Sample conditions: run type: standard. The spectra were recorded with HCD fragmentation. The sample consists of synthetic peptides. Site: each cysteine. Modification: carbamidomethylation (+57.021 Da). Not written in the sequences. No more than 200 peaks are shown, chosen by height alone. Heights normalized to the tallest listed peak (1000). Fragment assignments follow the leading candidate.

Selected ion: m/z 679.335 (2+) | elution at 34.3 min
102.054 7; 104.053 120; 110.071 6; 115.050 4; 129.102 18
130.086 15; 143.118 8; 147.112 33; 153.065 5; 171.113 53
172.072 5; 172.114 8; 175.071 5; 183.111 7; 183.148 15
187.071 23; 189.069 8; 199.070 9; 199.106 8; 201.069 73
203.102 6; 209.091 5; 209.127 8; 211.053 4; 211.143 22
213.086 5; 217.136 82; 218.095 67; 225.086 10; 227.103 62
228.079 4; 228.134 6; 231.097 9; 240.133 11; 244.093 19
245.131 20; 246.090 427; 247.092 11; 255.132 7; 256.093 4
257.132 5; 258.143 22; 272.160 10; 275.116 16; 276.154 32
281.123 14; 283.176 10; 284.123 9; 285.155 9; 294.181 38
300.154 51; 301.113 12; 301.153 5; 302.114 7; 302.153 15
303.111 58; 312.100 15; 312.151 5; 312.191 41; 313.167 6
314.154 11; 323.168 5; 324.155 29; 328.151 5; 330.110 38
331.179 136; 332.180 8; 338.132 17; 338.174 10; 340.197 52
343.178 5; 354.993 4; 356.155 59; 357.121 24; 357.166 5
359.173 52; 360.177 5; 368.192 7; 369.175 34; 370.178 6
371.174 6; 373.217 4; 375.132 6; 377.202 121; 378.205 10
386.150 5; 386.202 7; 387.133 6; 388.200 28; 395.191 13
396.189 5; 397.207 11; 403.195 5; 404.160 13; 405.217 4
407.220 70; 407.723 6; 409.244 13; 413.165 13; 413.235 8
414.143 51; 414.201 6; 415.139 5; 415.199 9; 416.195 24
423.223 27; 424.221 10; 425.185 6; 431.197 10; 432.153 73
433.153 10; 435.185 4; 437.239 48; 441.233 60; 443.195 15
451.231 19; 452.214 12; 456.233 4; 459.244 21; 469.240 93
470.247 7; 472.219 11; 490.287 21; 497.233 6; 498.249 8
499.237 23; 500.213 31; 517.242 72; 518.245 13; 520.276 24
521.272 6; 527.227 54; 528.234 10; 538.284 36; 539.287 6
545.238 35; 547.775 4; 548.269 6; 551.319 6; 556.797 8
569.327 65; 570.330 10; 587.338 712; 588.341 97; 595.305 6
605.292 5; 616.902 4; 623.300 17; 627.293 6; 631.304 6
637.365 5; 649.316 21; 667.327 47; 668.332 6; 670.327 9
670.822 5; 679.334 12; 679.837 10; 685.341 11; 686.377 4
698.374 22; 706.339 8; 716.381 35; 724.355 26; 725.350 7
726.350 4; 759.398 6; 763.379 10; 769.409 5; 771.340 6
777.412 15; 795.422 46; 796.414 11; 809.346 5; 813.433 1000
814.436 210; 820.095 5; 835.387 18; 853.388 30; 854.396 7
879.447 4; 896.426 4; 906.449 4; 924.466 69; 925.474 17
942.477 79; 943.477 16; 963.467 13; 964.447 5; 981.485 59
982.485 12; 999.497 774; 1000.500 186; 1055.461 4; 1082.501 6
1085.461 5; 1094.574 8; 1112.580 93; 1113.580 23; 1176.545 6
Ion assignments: [(147.112, "y1 +K"), (276.154, "y2 +E"), (377.202, "y3 +T"), (490.287, "y4 +L"), (587.338, "y5 +P"), (716.381, "y6 +E"), (813.433, "y7 +P"), (407.220, "y7^2+"), (942.477, "y8 +E"), (999.497, "y9 +G"), (1112.580, "y10 +I"), (556.797, "y10^2+"), (115.050, "b2 +GG"), (246.090, "b3 +M"), (359.173, "b4 +I"), (416.195, "b5 +G"), (545.238, "b6 +E"), (771.340, "b8 +PE"), (129.102, "y1-18"), (130.086, "y1-17"), (258.143, "y2-18"), (569.327, "y5-18"), (698.374, "y6-18"), (795.422, "y7-18"), (796.414, "y7-17"), (924.466, "y8-18"), (1094.574, "y10-18"), (228.079, "b3-18"), (527.227, "b6-18"), (963.467, "b10-18"), (218.095, "a3"), (331.179, "a4"), (388.200, "a5"), (517.242, "a6"), (670.327, "parent-18^2+"), (679.334, "parent^2+"), (143.118, "int IG-28"), (171.113, "int IG"), (183.148, "int PL-28"), (187.071, "int GE"), (189.069, "int GM"), (199.106, "int EP-28"), (203.102, "int TE-28"), (209.091, "int EP-18"), (211.143, "int PL"), (213.086, "int TE-18"), (217.136, "int MI-28"), (227.103, "int EP"), (231.097, "int TE"), (245.131, "int MI"), (284.123, "int GEP"), (294.181, "int PLT-18"), (300.154, "int IGE"), (302.153, "int GMI"), (312.191, "int PLT"), (324.155, "int PEP"), (397.207, "int IGEP"), (413.165, "int GEPE"), (431.197, "int MIGE"), (437.239, "int PEPL"), (441.233, "int EPLT"), (538.284, "int PEPLT"), (667.327, "int PEPLTE"), (102.054, "imm E"), (104.053, "imm M"), (172.114, "int IG iso1"), (247.092, "b3 iso1"), (332.180, "a4 iso1"), (360.177, "b4 iso1"), (378.205, "y3 iso1"), (407.723, "y7^2+ iso1"), (518.245, "a6 iso1"), (528.234, "b6-18 iso1"), (539.287, "int PEPLT iso1"), (570.330, "y5-18 iso1"), (588.341, "y5 iso1"), (668.332, "int PEPLTE iso1"), (679.837, "parent^2+ iso1"), (814.436, "y7 iso1"), (925.474, "y8-18 iso1"), (943.477, "y8 iso1"), (1000.500, "y9 iso1"), (1113.580, "y10 iso1")]
Match: GGMIGEPEPLTEK, 99%
Mods: none; Molecular formula: C58H96N14O21S; Monoisotopic mass: 1356.6595 Da; Intensity explained: 78%; Backbone bonds with an ion: 11 of 12